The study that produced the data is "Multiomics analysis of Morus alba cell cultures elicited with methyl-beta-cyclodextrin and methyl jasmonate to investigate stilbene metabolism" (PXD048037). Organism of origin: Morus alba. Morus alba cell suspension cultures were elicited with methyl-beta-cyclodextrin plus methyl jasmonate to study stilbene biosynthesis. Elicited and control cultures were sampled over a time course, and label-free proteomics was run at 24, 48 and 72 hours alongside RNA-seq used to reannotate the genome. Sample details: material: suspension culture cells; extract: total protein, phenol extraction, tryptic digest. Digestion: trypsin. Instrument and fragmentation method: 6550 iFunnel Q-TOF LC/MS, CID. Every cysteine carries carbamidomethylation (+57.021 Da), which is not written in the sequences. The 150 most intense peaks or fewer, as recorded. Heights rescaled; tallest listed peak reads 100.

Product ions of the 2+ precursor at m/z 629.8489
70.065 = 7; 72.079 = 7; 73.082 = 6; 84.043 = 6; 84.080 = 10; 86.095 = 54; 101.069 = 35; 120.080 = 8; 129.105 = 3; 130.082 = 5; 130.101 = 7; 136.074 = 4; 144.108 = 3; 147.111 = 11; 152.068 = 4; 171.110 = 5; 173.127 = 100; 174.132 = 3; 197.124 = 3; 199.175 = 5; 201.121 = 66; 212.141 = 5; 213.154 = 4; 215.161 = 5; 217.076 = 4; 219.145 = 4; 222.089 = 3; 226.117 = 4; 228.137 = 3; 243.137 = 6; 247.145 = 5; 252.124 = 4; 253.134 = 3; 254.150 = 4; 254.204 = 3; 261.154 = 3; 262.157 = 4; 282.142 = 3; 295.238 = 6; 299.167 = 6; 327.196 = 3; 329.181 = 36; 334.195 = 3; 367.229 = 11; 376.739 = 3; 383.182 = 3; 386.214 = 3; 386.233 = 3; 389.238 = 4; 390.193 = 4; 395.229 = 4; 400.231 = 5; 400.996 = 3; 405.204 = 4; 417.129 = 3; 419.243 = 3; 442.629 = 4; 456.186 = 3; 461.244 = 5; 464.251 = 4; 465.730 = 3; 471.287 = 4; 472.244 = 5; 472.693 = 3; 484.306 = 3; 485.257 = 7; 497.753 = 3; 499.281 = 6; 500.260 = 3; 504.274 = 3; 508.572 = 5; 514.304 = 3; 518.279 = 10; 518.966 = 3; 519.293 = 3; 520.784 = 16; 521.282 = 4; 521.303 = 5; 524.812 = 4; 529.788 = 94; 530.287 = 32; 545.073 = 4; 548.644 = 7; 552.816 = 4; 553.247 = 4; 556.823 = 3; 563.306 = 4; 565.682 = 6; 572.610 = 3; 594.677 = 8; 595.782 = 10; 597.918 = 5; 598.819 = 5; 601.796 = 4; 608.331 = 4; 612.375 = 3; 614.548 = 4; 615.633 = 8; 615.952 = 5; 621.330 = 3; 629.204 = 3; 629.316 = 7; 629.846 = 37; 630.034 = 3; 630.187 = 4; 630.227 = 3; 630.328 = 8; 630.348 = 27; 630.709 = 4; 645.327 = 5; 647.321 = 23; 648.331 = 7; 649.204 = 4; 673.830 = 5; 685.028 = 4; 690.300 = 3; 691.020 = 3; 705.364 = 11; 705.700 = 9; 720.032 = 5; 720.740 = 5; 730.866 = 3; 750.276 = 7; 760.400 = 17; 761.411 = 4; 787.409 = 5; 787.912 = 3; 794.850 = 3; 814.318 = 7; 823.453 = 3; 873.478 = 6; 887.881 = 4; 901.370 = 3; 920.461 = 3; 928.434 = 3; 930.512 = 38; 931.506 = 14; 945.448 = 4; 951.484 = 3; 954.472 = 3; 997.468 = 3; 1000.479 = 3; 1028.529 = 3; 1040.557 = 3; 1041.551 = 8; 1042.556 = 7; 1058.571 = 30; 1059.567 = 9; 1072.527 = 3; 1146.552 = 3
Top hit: TVQGLIEELEK 99%
Mods: none; Elemental formula: C55H95N13O20; Theoretical neutral mass: 1257.6816 Da; Share of listed intensity explained: 57%; Cleavages seen: 8 of 10; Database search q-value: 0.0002
Interpreted peaks: y1 147.111, y3 389.238, y4 518.279, y5 647.321, y6 760.400, y7 873.478, y8 930.512, y9 1058.571, y9^2 529.788, b2 201.121, b3 329.181, b5 499.281, b6 612.375, y4-18 500.260, y9-18 1040.557, y9-17 1041.551, y9-18^2 520.784, a2 173.127, a5 471.287, p-17^2 621.330, p^2 629.846, internal GL 171.110, internal QGL 299.167, internal LIEE 485.257, immonium V 72.079, immonium E-18 84.043, immonium K-17 84.080, immonium L/I 86.095, immonium Q 101.069, a2 13C 174.132, y9-18^2 13C 521.282, y9^2 13C 530.287, y9-17 13C 1042.556, y9 13C 1059.567